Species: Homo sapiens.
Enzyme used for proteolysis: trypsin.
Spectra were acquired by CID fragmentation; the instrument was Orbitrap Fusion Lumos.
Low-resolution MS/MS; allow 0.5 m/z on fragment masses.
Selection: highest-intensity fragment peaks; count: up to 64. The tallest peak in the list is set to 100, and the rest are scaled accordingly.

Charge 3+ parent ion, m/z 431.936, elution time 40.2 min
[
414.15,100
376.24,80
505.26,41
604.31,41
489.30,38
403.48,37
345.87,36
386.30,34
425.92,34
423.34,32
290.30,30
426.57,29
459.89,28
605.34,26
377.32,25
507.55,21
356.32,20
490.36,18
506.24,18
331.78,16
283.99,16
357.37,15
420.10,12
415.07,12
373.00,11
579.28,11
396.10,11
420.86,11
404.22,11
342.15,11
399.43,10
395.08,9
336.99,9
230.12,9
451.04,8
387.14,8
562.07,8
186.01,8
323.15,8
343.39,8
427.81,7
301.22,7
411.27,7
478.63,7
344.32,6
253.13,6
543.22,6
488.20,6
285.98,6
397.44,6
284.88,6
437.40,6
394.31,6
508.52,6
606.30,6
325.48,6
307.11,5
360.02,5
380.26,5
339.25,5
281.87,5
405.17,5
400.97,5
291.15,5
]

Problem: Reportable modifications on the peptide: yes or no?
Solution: Yes, modified as follows: a TMT 6/10/11-plex tag on K2 and a TMT 6/10/11-plex tag on K7.

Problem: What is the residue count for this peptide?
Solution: Peptide length = 7 residues.

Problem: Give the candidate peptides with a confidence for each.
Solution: FK(+229.16)GQDLK(+229.16)
Certainty: probable
Not ruled out: none

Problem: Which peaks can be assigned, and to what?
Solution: 345.87 = b4++ | 376.24 = y1 | 377.32 = y1 13C | 395.08 = y5++ | 403.48 = b5++ | 425.92 = prec-H2O+++ | 459.89 = b6++ | 489.30 = y2 | 505.26 = b2 | 506.24 = b2 13C | 604.31 = y3

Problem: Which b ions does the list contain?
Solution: b2, b4, b5 and b6.

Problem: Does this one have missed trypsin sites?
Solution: The peptide has 1, after K2.